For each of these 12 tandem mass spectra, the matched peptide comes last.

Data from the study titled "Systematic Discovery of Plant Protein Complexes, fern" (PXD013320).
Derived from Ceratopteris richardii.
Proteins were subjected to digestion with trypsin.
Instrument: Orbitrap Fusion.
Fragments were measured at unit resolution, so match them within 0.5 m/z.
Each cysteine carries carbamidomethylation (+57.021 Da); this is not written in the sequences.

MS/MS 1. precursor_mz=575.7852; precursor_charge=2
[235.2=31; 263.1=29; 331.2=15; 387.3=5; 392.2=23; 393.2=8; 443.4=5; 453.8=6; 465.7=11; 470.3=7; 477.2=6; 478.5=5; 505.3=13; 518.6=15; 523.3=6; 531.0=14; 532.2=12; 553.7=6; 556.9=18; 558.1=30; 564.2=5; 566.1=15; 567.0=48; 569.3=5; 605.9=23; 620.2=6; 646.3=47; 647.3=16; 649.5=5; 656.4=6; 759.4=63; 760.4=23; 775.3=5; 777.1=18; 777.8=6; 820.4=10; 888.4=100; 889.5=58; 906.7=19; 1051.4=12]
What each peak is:
888.4 y8+
759.4 y7+
889.5 y8+ isotope
567.0 precursor-H2O++
646.3 y6+
235.2 a2+
263.1 b2+
392.2 b3+
760.4 y7+ isotope
647.3 y6+ isotope
331.2 y3+
505.3 b4+
1051.4 y9+
820.4 b7+
393.2 b3+ isotope
620.2 b5+
477.2 a4+
Hits:
- VYELDAESPK (prob. 99%)
Mods: none
Bond coverage: 6 of 9
From protein: Phosphoglycerate mutase family protein (KP509_12G076600, A0A8T2TTJ8)
Location: 277-286
Precursor neutral mass: 1149.556 Da

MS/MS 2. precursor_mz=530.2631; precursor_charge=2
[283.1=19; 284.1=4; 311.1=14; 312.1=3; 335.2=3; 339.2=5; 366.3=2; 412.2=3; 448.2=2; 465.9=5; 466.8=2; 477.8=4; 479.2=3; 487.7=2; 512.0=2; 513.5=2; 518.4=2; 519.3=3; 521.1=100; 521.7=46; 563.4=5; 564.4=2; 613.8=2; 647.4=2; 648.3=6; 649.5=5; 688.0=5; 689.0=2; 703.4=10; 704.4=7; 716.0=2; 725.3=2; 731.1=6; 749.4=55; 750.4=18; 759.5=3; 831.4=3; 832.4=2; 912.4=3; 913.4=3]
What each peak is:
521.1 precursor-H2O++
749.4 y7+
283.1 a2+
750.4 y7+ isotope
311.1 b2+
648.3 y6+
412.2 b3+
335.2 y3+
519.3 y5+
913.4 b8+
912.4 y8+
448.2 y4+
725.3 b6+
Hits:
- FYTEALGMK (prob. 99%)
Mods: none
Bond coverage: 7 of 8
From protein: lactoylglutathione lyase (KP509_31G063600, A0A8T2QYQ6)
Location: 39-47
Precursor neutral mass: 1058.512 Da

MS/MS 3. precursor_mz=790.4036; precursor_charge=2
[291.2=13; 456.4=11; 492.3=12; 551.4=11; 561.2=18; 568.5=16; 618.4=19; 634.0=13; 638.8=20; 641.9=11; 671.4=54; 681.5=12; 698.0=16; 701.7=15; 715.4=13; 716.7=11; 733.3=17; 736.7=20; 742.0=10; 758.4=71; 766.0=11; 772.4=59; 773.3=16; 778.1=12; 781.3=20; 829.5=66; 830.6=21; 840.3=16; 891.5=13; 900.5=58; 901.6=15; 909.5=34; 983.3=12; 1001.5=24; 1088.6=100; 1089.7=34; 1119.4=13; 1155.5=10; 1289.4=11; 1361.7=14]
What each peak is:
1088.6 y12+
758.4 y8+
829.5 y9+
900.5 y10+
671.4 y7+
909.5 b10+
1089.7 y12+ isotope
1001.5 y11+
830.6 y9+ isotope
781.3 precursor-H2O++
561.2 b6-H2O+
733.3 b8-H2O+
901.6 y10+ isotope
1361.7 y15+
291.2 y3+
492.3 b5+
681.5 y15++
Hits:
- AM[Oxidation]SSVSTAASPIAVGSK (prob. 99%)
Mods: oxidation on M2
Bond coverage: 8 of 16
From protein: Glutaredoxin-dependent peroxiredoxin (KP509_10G056600, A0A8T2U292)
Location: 61-77
Precursor neutral mass: 1578.793 Da

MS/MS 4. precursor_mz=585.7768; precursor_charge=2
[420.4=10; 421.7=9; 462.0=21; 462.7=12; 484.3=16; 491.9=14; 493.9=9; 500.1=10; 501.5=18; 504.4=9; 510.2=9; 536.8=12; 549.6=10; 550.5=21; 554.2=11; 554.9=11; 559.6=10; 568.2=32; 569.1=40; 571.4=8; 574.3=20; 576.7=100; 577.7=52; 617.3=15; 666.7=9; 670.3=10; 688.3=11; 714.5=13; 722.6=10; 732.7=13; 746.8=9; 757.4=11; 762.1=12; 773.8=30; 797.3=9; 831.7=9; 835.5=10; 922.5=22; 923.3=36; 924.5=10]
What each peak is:
576.7 precursor-H2O++
922.5 y8+
617.3 y5+
688.3 y6+
554.2 b5+
835.5 y7+
670.3 y6-H2O+
Hits:
- TFSM[Oxidation]AELEAR (prob. 90%)
Mods: oxidation on M4
Bond coverage: 4 of 9
From protein: Clp R domain-containing protein (KP509_02G099200, A0A8T2VKI1)
Location: 116-125
Precursor neutral mass: 1169.539 Da

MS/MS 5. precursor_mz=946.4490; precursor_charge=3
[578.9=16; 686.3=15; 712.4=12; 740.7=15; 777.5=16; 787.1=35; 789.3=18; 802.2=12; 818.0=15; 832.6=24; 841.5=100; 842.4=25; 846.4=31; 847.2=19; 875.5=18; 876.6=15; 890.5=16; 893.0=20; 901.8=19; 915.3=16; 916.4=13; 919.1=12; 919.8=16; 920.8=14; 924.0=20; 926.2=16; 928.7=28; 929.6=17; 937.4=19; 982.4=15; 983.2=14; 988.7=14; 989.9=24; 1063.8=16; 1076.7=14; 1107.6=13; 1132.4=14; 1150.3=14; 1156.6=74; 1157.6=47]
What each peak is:
841.5 b14++
1156.6 y10+
1157.6 y10+ isotope
875.5 y7+
578.9 y10++
777.5 b13++
1063.8 b18++
686.3 b6+ or y12++
1076.7 y18++
988.7 y8+
1132.4 b9+
712.4 y6+
Hits:
- GREPVFPYWSSCSQPALYSSEVYK (prob. 90%)
Mods: only the fixed ones
Bond coverage: 7 of 23
Precursor neutral mass: 2836.325 Da

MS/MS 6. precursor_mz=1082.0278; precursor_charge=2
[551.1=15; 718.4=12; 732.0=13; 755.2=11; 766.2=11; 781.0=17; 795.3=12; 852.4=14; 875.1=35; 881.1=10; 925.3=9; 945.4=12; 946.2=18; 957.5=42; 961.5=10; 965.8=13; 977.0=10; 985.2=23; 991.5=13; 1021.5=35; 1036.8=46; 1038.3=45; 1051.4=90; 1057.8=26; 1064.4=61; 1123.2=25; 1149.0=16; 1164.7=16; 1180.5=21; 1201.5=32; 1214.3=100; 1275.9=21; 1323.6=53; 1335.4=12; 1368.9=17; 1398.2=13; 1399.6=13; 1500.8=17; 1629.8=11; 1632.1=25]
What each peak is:
1036.8 y10+
1180.5 b11-H2O+
946.2 b9-H2O+
1500.8 y14+
852.4 y8+
1399.6 y13+
1629.8 y15+
Hits:
- ESIGFETEAYAIADTIAYAK (prob. 90%)
Mods: none
Bond coverage: 5 of 19
From protein: ATP-dependent Clp protease proteolytic subunit (KP509_03G040500, A0A8T2UZ33)
Location: 223-242
Precursor neutral mass: 2162.041 Da

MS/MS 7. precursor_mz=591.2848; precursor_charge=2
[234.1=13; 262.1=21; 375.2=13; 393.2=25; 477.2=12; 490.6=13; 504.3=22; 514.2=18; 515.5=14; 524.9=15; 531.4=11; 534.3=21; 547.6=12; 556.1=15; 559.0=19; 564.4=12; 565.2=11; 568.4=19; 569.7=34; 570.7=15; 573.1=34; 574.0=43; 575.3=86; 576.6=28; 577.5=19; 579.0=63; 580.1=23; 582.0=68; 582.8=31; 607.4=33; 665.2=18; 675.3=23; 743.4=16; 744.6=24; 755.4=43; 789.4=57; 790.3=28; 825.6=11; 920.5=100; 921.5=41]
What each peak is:
920.5 y8+
575.3 y5+
582.0 precursor-H2O++
789.4 y7+
921.5 y8+ isotope
393.2 b3+
504.3 y4+
262.1 y2+ or b2+
534.3 y9++
234.1 a2+
375.2 y3+
Hits:
- NFMDVAELSR (prob. 99%)
Mods: none
Bond coverage: 6 of 9
From protein: BURP domain-containing protein (KP509_36G049100, A0A8T2QCQ8)
Location: 193-202
Precursor neutral mass: 1180.555 Da

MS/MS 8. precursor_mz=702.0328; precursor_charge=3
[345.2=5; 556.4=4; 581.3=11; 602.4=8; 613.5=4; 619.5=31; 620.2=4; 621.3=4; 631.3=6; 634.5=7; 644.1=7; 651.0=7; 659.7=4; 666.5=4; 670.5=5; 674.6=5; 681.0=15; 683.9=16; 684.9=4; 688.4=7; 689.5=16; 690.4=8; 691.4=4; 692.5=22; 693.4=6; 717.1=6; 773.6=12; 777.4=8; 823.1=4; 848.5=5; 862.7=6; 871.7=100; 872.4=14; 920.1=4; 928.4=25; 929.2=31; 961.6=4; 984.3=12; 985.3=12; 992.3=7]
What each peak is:
871.7 y17++
619.5 y18+++
929.2 b18++
773.6 y15++
581.3 y17+++
717.1 y14++
631.3 y12++
345.2 b3-H2O+
823.1 y16++
Hits:
- FTNPVLNGIGVVHYSNSGTK (prob. 99%)
Mods: none
Bond coverage: 7 of 19
From protein: Uncharacterized protein (KP509_02G005300, A0A8T2V325)
Location: 304-323
Precursor neutral mass: 2103.077 Da

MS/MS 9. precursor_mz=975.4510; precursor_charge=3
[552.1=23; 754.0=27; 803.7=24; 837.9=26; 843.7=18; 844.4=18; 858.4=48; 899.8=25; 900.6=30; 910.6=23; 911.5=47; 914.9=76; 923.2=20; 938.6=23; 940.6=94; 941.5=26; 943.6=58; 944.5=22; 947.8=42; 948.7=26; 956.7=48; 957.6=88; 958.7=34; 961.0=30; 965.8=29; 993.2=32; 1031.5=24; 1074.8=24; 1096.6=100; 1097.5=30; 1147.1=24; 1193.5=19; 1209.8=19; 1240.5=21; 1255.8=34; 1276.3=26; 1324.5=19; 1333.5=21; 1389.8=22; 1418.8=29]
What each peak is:
1096.6 y10+
940.6 y8+
914.9 b18++
943.6 b19++
858.4 b17++
993.2 b20++
1097.5 y10+ isotope
1418.8 b14+
754.0 y14++
941.5 y8+ isotope
1276.3 b25++
1074.8 b21++
552.1 b11++
910.6 b9-H2O+
1389.8 b27++
1240.5 y24++ or b24++
1209.8 y11+
Hits:
- LSPFGSHSDSSDSNPEALGVYM[Oxidation]ANALNK (prob. 90%)
Mods: oxidation on M22
Bond coverage: 9 of 27
From protein: NADH:flavin oxidoreductase/NADH oxidase N-terminal domain-containing protein (KP509_04G057800, A0A8T2V0P9)
Location: 298-325
Precursor neutral mass: 2923.331 Da

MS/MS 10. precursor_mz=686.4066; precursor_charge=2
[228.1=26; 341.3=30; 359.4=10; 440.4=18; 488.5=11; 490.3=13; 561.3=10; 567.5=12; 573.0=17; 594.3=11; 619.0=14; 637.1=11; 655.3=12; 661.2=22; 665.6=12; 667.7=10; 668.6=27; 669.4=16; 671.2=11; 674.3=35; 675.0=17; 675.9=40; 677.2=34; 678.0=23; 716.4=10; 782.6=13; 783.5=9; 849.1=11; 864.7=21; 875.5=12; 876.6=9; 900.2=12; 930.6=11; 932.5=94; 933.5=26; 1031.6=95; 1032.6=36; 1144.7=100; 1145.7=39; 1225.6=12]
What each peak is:
1144.7 y11+
1031.6 y10+
932.5 y9+
1145.7 y11+ isotope
1032.6 y10+ isotope
674.3 y6+
677.2 precursor-H2O++
341.3 b3+
228.1 b2+
933.5 y9+ isotope
440.4 b4+
573.0 y11++
490.3 y4+
875.5 y8+
1225.6 b12+
637.1 y12++
594.3 b6-NH3+
561.3 y5+
359.4 y3+
Hits:
- VQIVGNSIAMLVK (prob. 99%)
Mods: none
Bond coverage: 10 of 12
From protein: Cytochrome b561 and DOMON domain-containing protein (KP509_14G052700, A0A8T2T9D0)
Location: 154-166
Precursor neutral mass: 1370.799 Da

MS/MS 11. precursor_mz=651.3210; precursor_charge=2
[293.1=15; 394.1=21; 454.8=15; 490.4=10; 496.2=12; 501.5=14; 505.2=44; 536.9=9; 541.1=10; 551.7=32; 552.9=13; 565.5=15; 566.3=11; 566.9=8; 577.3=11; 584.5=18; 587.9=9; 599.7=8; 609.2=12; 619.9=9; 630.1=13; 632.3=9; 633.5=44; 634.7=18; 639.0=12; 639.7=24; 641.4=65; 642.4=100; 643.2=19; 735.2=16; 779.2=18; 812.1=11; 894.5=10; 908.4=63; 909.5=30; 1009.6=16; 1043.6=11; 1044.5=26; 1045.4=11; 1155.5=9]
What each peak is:
642.4 precursor-H2O++
908.4 y8+
505.2 y9++
394.1 b3+
1009.6 y9+
293.1 b2+
454.8 y8++
490.4 y4+
1155.5 b10+
Hits:
- YETPAHIDIDK (prob. 90%)
Mods: none
Bond coverage: 4 of 10
From protein: C-terminal processing peptidase (KP509_11G086300, A0A8T2TXI3)
Location: 518-528
Precursor neutral mass: 1300.627 Da

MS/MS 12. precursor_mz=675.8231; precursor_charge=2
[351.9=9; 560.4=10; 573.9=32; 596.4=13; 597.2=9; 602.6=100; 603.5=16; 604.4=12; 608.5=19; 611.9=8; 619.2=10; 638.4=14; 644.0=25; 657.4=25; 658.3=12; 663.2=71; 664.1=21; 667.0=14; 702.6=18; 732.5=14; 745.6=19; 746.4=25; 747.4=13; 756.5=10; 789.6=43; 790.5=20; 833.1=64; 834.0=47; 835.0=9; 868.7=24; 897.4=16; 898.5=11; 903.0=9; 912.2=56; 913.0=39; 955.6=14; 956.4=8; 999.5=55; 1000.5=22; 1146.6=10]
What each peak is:
999.5 y9+
573.9 y10++
1000.5 y9+ isotope
732.5 y6+
667.0 precursor-H2O++
619.2 b6+
1146.6 y10+
351.9 b3+
Hits:
- GM[Oxidation]M[Oxidation]PGIQDTLQK (prob. 90%)
Mods: oxidation on M2 and oxidation on M3
Bond coverage: 3 of 11
From protein: Ferredoxin--NADP reductase, chloroplastic (KP509_29G022800, A0A8T2R720)
Location: 341-352
Precursor neutral mass: 1349.632 Da